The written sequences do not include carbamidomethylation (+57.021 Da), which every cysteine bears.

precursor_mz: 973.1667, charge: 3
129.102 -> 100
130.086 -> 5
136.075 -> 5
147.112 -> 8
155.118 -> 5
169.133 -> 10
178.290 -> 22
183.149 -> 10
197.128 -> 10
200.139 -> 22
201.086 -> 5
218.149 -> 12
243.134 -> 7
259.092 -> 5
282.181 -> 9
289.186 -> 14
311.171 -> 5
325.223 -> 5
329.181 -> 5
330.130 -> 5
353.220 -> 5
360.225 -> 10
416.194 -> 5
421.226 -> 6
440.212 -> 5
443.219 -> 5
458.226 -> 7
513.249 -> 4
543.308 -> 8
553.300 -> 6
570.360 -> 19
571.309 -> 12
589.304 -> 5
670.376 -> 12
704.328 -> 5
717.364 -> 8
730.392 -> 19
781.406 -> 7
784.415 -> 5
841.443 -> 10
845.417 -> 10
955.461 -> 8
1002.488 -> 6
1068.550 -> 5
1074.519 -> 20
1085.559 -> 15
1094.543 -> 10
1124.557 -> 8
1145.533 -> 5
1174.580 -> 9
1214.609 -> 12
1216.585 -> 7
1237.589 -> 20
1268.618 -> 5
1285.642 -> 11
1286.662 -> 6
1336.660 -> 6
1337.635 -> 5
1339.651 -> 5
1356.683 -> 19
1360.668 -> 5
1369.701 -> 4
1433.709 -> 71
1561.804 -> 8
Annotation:
y_1	147.11
y_2	218.15
y_3	289.19
y_4	360.23
y_6	570.36
y_7	730.39
y_8	845.42
y_10	1074.52
y_11	1237.59
y_12	1336.66
y_13	1433.71
y_13(2+)	717.36
y_14	1561.80
y_14(2+)	781.41
y_21(2+)	1124.56
b_2	200.14
b_3	329.18
b_4	458.23
b_5	571.31
b_6	670.38
b_7	784.42
b_8	841.44
b_8(2+)	421.23
b_10	1085.56
b_11	1214.61
b_12	1285.64
b_13	1356.68
b_20(2+)	1094.54
b_21(2+)	1174.58
y_1-18	129.10
y_1-17	130.09
b_3-18	311.17
b_4-18	440.21
b_5-18	553.30
b_9-17	955.46
b_10-17	1068.55
b_12-17	1268.62
b_13-17	1339.65
internal PV-28	169.13
internal PV	197.13
internal AE	201.09
internal EI	243.13
internal EE	259.09
internal PLA	282.18
internal KPV	325.22
internal AEE	330.13
internal PLAA	353.22
internal NGMI	416.19
internal PVYTQD	704.33
imm Y	136.08
Interpretation: KAEEIVNGMIEAAKPVYTQDCPLAAAK, firm, 99%
Molecular formula: C127H209N33O41S2
Error: +2.0 ppm
Intensity explained: 86%
Bond coverage: 22 of 26
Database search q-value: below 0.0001
Source protein: Alanine--tRNA ligase, cytoplasmic (Aars1, Q8BGQ7)
Position in protein: 651-677
Organism: Mus musculus
Neutral mass: 2916.478 Da
Order taken from the database: K1-A2, M9-I10, T18-Q19, P22-L23

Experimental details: The sample analysed here came from Mus musculus. The study asks how the NMD endonuclease SMG6 acts in male germ cells and whether it links to the chromatoid body and the piRNA pathway. Testis lysates from adult mice were immunoprecipitated with anti-SMG6, anti-SMG7 or rabbit IgG control, and the bound proteins were identified by mass spectrometry. The sample: material: chromatoid body from testis; genotype: Smg6 germ-cell conditional knockout (Ngn3-Cre); extract: DDX4 immunoprecipitation (chromatoid body isolation). Digestion of the proteins employed trypsin. Instrument: LTQ Orbitrap Elite; fragmentation: HCD.